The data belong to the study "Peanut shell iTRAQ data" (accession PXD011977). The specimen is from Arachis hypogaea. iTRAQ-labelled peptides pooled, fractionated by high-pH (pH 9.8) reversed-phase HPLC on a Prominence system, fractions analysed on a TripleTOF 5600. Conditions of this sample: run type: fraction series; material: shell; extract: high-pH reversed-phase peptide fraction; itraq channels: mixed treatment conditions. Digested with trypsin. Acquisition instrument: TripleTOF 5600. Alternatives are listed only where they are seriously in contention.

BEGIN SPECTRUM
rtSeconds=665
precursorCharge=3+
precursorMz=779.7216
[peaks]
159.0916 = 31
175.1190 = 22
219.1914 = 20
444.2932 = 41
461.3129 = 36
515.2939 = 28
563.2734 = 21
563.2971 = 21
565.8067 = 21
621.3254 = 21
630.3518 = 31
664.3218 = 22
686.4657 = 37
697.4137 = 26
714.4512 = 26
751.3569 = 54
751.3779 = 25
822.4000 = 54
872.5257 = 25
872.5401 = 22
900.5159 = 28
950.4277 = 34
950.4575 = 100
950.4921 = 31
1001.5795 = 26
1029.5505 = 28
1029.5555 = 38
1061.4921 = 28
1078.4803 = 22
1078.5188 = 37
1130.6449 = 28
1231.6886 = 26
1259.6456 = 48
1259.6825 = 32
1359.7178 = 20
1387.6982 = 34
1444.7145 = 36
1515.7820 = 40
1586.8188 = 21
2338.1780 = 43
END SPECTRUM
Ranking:
  (itraq8)-RPGVWETEQGAASTAETSR (prob. 99%)
Modified residues: an iTRAQ 8-plex tag on the N-terminus | Monoisotopic mass: 2336.1664 Da | Cleavages seen: 11 of 18 | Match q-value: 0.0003
Peaks accounted for: 159.0916 -> imm. W, 175.1190 -> y1, 461.3129 -> b1, 515.2939 -> b6(2+), 563.2734 -> y5, 565.8067 -> b7(2+), 621.3254 -> b8-H2O(2+), 664.3218 -> y6, 714.4512 -> b4, 751.3569 -> y7, 822.4000 -> y8, 950.4575 -> y10, 1061.4921 -> y11-NH3, 1078.5188 -> y11, 1130.6449 -> b7, 1259.6825 -> b8, 1515.7820 -> b11, 1586.8188 -> b12